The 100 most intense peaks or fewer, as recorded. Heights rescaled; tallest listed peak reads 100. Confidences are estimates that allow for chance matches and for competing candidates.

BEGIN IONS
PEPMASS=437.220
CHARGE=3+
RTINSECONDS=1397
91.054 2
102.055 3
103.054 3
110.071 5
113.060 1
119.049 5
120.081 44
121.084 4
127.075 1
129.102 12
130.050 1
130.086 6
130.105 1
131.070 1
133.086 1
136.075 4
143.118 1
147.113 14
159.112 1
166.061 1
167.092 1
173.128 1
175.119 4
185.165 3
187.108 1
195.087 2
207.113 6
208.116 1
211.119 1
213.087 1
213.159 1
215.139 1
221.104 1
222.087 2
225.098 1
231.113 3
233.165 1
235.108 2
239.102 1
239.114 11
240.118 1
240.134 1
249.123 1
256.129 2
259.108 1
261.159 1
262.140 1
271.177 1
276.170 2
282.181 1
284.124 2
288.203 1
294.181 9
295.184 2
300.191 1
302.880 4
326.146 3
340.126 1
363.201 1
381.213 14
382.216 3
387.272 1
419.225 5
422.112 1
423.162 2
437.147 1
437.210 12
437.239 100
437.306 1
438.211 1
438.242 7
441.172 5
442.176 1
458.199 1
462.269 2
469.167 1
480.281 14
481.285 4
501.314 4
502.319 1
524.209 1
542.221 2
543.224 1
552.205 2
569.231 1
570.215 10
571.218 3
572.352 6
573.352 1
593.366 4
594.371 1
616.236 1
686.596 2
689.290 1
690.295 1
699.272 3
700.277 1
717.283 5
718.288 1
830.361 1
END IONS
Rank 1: THSDQ[+0.9840]FLVSFK
Assignment confidence: 99%
Elemental formula: C60H88N14O19; Explained intensity: 52%; Cleavages seen: 9 of 10; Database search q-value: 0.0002; Neutral mass: 1308.638 Da
Explained peaks: 110.07 = imm H, 120.08 = imm F, 121.08 = imm F iso1, 129.10 = y1-H2O, 130.09 = y1-NH3, 130.11 = y1-H2O iso1, 147.11 = y1, 159.11 = int. VS-CO, 185.17 = int. LV-CO, 187.11 = int. VS, 207.11 = int. SF-CO, 208.12 = int. SF-CO iso1, 211.12 = a2, 213.16 = int. LV, 221.10 = b2-H2O, 225.10 = int. HS, 233.17 = int. FL-CO, 235.11 = int. SF, 239.11 = b2, 240.12 = b2 iso1, 261.16 = int. FL, 276.17 = y2-H2O, 282.18 = int. LVS-H2O, 294.18 = y2, 295.18 = y2 iso1, 300.19 = int. LVS, 326.15 = b3, 340.13 = int. HSD, 363.20 = y3-H2O, 381.21 = y3, 382.22 = y3 iso1, 423.16 = b4-H2O, 441.17 = b4, 442.18 = b4 iso1, 462.27 = y4-H2O, 469.17 = int. HSDQ[+0.9840], 480.28 = y4, 481.29 = y4 iso1, 542.22 = a5, 543.22 = a5 iso1, 552.21 = b5-H2O, 570.22 = b5, 571.22 = b5 iso1, 593.37 = y5, 594.37 = y5 iso1, 689.29 = a6, 690.30 = a6 iso1, 699.27 = b6-H2O, 700.28 = b6-H2O iso1, 717.28 = b6, 718.29 = b6 iso1, 830.36 = b7

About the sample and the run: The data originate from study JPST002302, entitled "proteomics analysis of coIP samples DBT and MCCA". Taxon: Mus musculus. Co-immunoprecipitation proteomics from mouse hearts to examine interaction partners of BCKDH complex component DBT and of MCCA in wild type versus mitolnc-deficient mice. Specific antibody pull-downs are compared with IgG control pull-downs, with three biological replicates per group, each analysed as several runs. Conditions of this sample: genotype: wild type; treatment: IgG control pull-down. Protease used: trypsin. Tandem mass spectra were obtained on Q Exactive by means of HCD fragmentation.